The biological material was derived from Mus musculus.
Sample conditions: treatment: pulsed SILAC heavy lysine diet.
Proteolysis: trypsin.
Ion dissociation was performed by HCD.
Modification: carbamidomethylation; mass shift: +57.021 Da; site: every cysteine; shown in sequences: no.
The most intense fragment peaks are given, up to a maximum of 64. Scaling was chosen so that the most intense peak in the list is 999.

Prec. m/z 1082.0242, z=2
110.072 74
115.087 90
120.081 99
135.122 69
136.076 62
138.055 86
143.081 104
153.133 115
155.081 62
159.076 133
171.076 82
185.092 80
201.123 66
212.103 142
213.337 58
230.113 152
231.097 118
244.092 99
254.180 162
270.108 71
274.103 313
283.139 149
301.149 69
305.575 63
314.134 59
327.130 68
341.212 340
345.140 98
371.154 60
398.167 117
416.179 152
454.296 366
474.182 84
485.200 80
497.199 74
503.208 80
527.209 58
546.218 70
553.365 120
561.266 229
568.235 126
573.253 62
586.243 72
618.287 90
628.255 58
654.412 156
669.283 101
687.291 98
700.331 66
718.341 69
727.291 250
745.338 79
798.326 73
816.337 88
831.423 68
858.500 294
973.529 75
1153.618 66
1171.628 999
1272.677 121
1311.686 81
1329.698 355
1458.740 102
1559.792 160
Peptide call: AASADSTTEGTPTDGFTVLSTK[Label:13C(6)]
Estimated confidence: high
PTMs: a heavy SILAC label on K22
Monoisotopic mass: 2162.0322 Da
Mass error: +0.8 ppm
Order not shown by the fragments: P12-T13, G15-F16
Assigned peaks:
110.072 74 unassigned
115.087 90 a_2
120.081 99 Imm-F
135.122 69 y_1-H2O
136.076 62 unassigned
138.055 86 unassigned
143.081 104 b_2
153.133 115 y_1
155.081 62 unassigned
159.076 133 int(AS)
171.076 82 unassigned
185.092 80 unassigned
201.123 66 int(TV)
212.103 142 b_3-H2O
213.337 58 unassigned
230.113 152 b_3
231.097 118 int(TE)
244.092 99 unassigned
254.180 162 y_2
270.108 71 unassigned
274.103 313 int(SAD)
283.139 149 b_4-H2O
301.149 69 b_4
305.575 63 unassigned
314.134 59 int(PTD)
327.130 68 unassigned
341.212 340 y_3
345.140 98 int(ASAD)
371.154 60 int(PTDG)
398.167 117 b_5-H2O
416.179 152 b_5
454.296 366 y_4
474.182 84 unassigned
485.200 80 b_6-H2O
497.199 74 unassigned
503.208 80 b_6
527.209 58 unassigned
546.218 70 unassigned
553.365 120 y_5
561.266 229 unassigned
568.235 126 unassigned
573.253 62 unassigned
586.243 72 b_7-H2O
618.287 90 unassigned
628.255 58 unassigned
654.412 156 y_6
669.283 101 unassigned
687.291 98 b_8-H2O
700.331 66 unassigned
718.341 69 unassigned
727.291 250 unassigned
745.338 79 unassigned
798.326 73 unassigned
816.337 88 b_9-H2O
831.423 68 unassigned
858.500 294 y_8
973.529 75 y_9
1153.618 66 y_11-H2O
1171.628 999 y_11
1272.677 121 y_12
1311.686 81 y_13-H2O
1329.698 355 y_13
1458.740 102 y_14
1559.792 160 y_15